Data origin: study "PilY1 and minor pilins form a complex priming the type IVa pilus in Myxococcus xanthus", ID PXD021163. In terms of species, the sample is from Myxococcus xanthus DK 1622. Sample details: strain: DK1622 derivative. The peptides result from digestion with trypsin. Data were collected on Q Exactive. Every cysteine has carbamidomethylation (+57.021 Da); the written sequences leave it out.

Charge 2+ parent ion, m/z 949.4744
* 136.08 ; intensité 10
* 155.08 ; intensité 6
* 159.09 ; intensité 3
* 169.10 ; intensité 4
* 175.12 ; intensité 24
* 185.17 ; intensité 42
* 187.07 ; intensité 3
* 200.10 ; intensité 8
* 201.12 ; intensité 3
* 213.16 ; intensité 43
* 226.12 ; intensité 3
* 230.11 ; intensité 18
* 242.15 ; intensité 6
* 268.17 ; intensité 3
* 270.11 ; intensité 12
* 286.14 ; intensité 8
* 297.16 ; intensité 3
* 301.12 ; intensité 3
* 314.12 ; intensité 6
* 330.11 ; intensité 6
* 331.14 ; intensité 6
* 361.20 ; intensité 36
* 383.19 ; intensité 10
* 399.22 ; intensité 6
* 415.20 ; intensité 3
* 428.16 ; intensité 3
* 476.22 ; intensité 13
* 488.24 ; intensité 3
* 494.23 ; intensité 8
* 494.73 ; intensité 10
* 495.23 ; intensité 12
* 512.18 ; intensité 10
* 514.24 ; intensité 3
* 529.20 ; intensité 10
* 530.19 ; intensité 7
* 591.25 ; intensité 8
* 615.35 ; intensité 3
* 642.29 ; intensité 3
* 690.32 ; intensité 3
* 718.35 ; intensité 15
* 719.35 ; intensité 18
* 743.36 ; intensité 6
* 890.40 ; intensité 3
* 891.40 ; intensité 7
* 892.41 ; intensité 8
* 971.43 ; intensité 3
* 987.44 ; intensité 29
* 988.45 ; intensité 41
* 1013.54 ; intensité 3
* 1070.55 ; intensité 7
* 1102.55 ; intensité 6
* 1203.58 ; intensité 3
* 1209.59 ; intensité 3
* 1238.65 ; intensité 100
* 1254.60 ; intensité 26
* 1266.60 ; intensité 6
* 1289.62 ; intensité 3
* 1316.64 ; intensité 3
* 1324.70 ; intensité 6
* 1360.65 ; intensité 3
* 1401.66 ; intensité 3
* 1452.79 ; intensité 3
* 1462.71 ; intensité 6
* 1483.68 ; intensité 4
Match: QAMDTIPAGPIIVDDWR [near certain]
Molecular formula: C84H132N22O26S; Calculated monoisotopic mass: 1896.9404 Da; Explained intensity: 36%; Cleavages seen: 11 of 16; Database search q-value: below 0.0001; Protein match: NADH-quinone oxidoreductase subunit D (nuoD, Q1D8S7); Protein positions: 298-314; Taxon: Myxococcus xanthus; Precursor neutral mass: 1896.934 Da
Peaks accounted for: 159.09 imm W; 175.12 y1+; 200.10 b2+; 226.12 int. PAG; 268.17 int. GPI; 314.12 b3-NH3+; 331.14 b3+; 361.20 y2+; 428.16 b4-H2O+; 476.22 y3+; 529.20 b5-H2O+; 530.19 b5-NH3+; 591.25 y4+; 642.29 b6-H2O+; 690.32 y5+; 1013.54 y8+; 1070.55 y9+; 1238.65 y11+; 1452.79 y13+